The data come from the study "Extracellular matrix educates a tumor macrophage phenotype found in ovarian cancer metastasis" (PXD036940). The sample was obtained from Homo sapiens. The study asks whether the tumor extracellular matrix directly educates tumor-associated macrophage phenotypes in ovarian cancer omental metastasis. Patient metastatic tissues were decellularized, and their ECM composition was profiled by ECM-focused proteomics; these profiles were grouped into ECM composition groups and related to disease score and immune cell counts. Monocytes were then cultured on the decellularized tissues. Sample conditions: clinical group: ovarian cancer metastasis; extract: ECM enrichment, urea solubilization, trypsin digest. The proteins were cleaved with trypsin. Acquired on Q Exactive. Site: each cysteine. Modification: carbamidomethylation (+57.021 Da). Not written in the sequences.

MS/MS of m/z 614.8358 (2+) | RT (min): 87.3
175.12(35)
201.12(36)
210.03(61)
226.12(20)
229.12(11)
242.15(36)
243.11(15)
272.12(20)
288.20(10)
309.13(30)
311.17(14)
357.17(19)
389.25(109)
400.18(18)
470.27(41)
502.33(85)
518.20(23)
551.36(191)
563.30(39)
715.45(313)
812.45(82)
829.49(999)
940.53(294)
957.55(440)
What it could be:
1) (carb)-DLQNVNITLR, 85%
Mods: carbamylation on the N-terminus
Formula: C51H89N17O18
Calculated mass: 1227.6571 Da
Error: -0.1 ppm
Matched intensity: 85%
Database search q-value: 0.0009
Species: Homo sapiens
Precursor neutral mass: 1227.657 Da
Residues the ladder does not order: D1-L2, V5-N6
Labelled peaks:
175.12(35) "y1"
201.12(36) "?"
210.03(61) "?"
226.12(20) "?"
229.12(11) "?"
242.15(36) "internal-LQ"
243.11(15) "internal-QN"
272.12(20) "b2"
288.20(10) "y2"
309.13(30) "?"
311.17(14) "?"
357.17(19) "?"
389.25(109) "y3"
400.18(18) "b3"
470.27(41) "y8-H2O++"
502.33(85) "y4"
518.20(23) "?"
551.36(191) "?"
563.30(39) "?"
715.45(313) "y6"
812.45(82) "y7-NH3"
829.49(999) "y7"
940.53(294) "y8-NH3"
957.55(440) "y8"